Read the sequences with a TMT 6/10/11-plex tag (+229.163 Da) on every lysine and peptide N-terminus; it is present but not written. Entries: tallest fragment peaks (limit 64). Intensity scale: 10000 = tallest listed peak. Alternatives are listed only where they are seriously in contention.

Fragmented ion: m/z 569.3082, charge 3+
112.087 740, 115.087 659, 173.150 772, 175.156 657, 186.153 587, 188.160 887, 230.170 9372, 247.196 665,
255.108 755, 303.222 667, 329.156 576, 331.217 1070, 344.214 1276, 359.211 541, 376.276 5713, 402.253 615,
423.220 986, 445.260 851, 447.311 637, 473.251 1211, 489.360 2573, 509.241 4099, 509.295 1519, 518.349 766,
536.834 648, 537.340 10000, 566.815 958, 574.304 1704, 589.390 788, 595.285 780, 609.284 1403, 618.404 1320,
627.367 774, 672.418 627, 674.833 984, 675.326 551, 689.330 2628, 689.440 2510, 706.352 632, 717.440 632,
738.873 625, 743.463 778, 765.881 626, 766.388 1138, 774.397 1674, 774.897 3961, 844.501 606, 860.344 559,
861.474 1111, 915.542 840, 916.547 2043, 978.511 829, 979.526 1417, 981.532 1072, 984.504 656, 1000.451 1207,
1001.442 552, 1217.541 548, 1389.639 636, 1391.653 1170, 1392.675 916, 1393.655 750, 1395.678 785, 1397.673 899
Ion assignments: y1+ +K 376.276, y2+ +I 489.360, y3+ +E 618.404, y4+ +A 689.440, y7++ +RGD 509.295, y8++ +D 566.815, b1+ +N 344.214, b2+ +T 445.260, b3+ +E 574.304, b4+ +D 689.330, b5++ +R 423.220, b7++ +GD 509.241, b9++ +AE 609.284, y4-NH3+ 672.418, b7-NH3+ 1000.451, internal-DRG 329.156, immonium R-NH3 112.087, tag ion 230.170
Match: NTEDRGDAEIK (almost certain)
PTMs: only the fixed ones; Theoretical neutral mass: 1704.9048 Da; Precursor mass error: -1.2 ppm; Protein's organism: Homo sapiens; Measured neutral mass: 1704.903 Da

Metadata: Species of origin: Homo sapiens. Recorded for this sample: strain: HUDEP2; material: cells; mixed conditions: wild type and HBB knockout. Enzyme: trypsin. Spectra were recorded on LTQ Orbitrap using HCD fragmentation.